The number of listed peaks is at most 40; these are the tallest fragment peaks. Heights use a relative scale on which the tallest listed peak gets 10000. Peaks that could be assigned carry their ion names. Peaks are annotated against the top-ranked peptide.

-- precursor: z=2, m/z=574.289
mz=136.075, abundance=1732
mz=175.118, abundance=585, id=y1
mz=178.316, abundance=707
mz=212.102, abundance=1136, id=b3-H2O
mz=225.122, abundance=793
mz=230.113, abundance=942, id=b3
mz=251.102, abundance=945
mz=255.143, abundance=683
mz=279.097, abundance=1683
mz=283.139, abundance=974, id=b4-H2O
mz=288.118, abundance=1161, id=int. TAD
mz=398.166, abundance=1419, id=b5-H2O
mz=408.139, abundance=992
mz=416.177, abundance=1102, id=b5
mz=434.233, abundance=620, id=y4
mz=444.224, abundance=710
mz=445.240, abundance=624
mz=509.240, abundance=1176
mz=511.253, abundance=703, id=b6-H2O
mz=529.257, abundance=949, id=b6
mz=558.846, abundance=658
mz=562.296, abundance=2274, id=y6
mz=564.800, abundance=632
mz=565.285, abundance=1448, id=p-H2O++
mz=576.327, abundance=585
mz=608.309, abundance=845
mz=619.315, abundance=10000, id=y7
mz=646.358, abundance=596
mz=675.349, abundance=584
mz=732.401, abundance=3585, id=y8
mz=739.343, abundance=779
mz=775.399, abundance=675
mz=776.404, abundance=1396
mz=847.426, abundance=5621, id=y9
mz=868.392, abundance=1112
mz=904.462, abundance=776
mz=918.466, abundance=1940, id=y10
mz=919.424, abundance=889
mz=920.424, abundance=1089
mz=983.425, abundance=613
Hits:
- GATADIGGASTAR (very strong)
Modified residues: none
Share of listed intensity explained: 62%
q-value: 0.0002
Order not shown by the fragments: G1-T3, G8-A9, S10-A12
Likely interfering peptide: YDEMVSQM[+15.9949]K (2+, m/z 573.74): b2 279.10, b3 408.14, y4 509.24, y5 608.31, y6 739.34, y7 868.39

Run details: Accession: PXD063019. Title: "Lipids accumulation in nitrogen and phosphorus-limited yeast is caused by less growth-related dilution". Organisms in this study: Yarrowia lipolytica and Rhodotorula toruloides. Experimental condition: strain: IFO0880; material: cells; method: label-free data-dependent acquisition, Orbitrap Fusion Lumos. The peptides result from digestion with trypsin. Fragmentation was done with HCD.